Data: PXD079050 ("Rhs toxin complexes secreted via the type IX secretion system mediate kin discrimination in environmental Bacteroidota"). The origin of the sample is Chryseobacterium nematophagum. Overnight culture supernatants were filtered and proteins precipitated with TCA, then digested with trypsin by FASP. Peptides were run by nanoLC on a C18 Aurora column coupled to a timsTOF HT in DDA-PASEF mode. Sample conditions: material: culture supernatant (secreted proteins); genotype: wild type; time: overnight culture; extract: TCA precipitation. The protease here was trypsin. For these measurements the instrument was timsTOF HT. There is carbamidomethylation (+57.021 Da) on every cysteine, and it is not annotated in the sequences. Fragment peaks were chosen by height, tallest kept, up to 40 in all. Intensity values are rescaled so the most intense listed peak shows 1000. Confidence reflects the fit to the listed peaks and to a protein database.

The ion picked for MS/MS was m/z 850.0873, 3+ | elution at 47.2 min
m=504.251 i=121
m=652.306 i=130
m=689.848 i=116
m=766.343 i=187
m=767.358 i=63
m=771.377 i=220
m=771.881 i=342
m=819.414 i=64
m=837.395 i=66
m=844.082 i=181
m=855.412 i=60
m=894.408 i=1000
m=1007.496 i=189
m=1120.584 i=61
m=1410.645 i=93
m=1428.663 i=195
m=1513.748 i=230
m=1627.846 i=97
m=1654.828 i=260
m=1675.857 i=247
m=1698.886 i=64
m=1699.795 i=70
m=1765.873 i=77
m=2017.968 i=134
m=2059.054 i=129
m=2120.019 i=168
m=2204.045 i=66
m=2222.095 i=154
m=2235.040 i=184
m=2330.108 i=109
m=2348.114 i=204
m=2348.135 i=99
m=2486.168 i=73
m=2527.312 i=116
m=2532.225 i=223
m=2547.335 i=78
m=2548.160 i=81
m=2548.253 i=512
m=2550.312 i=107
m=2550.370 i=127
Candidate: YYYGYHPGVLTNLLGANGYQER, probability 0.90
Mods: none; Elemental formula: C118H166N30O34; Calculated mass: 2547.2183 Da; Precursor mass error: +8.5 ppm; Explained intensity: 52%; Bond coverage: 8 of 21; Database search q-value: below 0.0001; Order not fixed by the main ion series: G4-N12, G18-R22
Assigned peaks:
| m/z | ion |
|---|---|
| 504.25 | y9++ |
| 652.31 | y5 |
| 766.34 | y6 |
| 771.38 | b13++ |
| 771.88 | b13++ 13C |
| 819.41 | b14-NH3++ |
| 837.40 | y7 |
| 844.08 | precursor-H2O+++ |
| 894.41 | y8 |
| 1007.50 | y9 |
| 1120.58 | y10 |
| 1410.65 | b12-H2O |
| 1428.66 | b12 |
| 1654.83 | b14 |
| 1765.87 | b16-NH3 |
| 2059.05 | y19 |
| 2222.10 | y20 |